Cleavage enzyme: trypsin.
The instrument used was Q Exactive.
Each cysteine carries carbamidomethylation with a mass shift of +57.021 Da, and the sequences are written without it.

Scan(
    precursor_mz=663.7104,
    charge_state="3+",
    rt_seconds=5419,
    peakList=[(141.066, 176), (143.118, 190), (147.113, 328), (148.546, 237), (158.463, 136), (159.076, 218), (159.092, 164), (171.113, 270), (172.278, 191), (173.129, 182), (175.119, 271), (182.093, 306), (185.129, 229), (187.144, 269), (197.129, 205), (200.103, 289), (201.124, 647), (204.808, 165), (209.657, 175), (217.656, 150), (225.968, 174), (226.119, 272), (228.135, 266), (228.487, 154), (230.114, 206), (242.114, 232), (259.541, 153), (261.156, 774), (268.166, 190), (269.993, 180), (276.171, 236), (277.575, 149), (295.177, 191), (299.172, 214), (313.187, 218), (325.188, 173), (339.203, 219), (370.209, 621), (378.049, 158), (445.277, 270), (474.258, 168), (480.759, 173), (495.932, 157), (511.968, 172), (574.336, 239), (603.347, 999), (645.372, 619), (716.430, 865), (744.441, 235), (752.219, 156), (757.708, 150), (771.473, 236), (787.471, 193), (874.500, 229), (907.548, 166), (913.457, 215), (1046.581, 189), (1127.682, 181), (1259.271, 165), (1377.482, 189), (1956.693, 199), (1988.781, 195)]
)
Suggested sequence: FKGGAIAVQAATSALSAALNK
Probability: 99%
Elemental formula: C88H149N25O27 | Mass error: +2.0 ppm | Explained intensity: 40% | Order taken from the database: F1-K2, G3-I6, Q9-A10, A11-T12, S16-A17, A18-L19
Peak labels:
mz,ion
147.113,y1
230.114,int SAA
261.156,y2
276.171,b2
299.172,int AVQ
313.187,int GAIA
370.209,int AVQA
445.277,y4
574.336,b6
603.347,y6
645.372,b7
716.430,y7
744.441,b8
787.471,y8
874.500,y9
1046.581,y11